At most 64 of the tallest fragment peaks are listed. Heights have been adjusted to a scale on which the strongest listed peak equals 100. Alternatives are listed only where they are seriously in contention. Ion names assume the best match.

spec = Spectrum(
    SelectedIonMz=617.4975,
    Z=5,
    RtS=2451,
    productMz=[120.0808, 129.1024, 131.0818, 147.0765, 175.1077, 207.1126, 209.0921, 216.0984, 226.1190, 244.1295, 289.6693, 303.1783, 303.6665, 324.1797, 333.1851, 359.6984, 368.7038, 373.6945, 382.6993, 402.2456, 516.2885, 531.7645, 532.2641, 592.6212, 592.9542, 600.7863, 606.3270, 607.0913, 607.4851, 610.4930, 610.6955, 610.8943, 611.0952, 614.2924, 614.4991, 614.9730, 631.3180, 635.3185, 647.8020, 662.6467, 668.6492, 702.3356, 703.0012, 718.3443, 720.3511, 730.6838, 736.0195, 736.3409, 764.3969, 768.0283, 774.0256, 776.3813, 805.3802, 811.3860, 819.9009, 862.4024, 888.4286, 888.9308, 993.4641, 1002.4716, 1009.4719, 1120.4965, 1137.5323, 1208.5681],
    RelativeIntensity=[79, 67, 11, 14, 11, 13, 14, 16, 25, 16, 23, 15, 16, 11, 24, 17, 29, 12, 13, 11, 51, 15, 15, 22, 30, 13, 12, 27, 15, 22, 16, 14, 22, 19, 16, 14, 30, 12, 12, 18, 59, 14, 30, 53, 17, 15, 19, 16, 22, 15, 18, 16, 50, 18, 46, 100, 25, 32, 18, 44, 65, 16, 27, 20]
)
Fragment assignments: 147.0765 = y1; 303.1783 = y2; 402.2456 = y3; 516.2885 = y4; 631.3180 = y5; 718.3443 = y6; 805.3802 = y7; 862.4024 = y8; 1009.4719 = y9; 1137.5323 = y10; 1208.5681 = y11; 776.3813 = y14++; 819.9009 = y15++; 888.4286 = y16++; 592.6212 = y16+++; 1002.4716 = y18++; 668.6492 = y18+++; 702.3356 = y19+++; 736.0195 = y20+++; 774.0256 = y21+++; 244.1295 = b2; 606.3270 = b5; 303.6665 = b5++; 764.3969 = b7; 382.6993 = b7++; 614.2924 = y5-NH3; 1120.4965 = y10-NH3; 811.3860 = y15-NH3++; 993.4641 = y18-H2O++; 226.1190 = b2-H2O; 373.6945 = b7-H2O++; 531.7645 = b10-H2O++; 532.2641 = b10-NH3++; 216.0984 = int(NT); 120.0808 = imm F; 592.9542 = y16+++ 13C; 888.9308 = y16++ 13C
Candidate: DKKSFSANTTPMHSTNKAQFGSSDNVRQ
Confidence in the match: confident
Calculated monoisotopic mass: 3082.4527 Da; Matched intensity: 68%; Bond coverage: 20 of 27; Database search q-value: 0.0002; Protein match: Golgi-specific brefeldin A-resistance guanine nucleotide exchange factor 1 (LOC113503891, A0A7E5WNB1); Species: Trichoplusia ni; Order not fixed by the main ion series: D1-K2, K3-F5, S6-A7, P11-M12, T15-K17

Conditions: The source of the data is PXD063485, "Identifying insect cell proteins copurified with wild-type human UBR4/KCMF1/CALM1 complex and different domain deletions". This one is from Trichoplusia ni. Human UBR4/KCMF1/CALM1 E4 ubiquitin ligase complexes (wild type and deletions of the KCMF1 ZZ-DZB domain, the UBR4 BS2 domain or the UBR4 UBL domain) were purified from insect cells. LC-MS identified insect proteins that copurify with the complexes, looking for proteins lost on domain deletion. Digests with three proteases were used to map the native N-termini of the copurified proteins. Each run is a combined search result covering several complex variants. Sample conditions: strain: High Five cells; material: purified recombinant human UBR4/KCMF1/CALM1 complex with copurified insect proteins; extract: HisTrap affinity and size-exclusion purification. Proteolytic enzyme: Asp-N. Spectra from Orbitrap Exploris 480, fragmentation method HCD.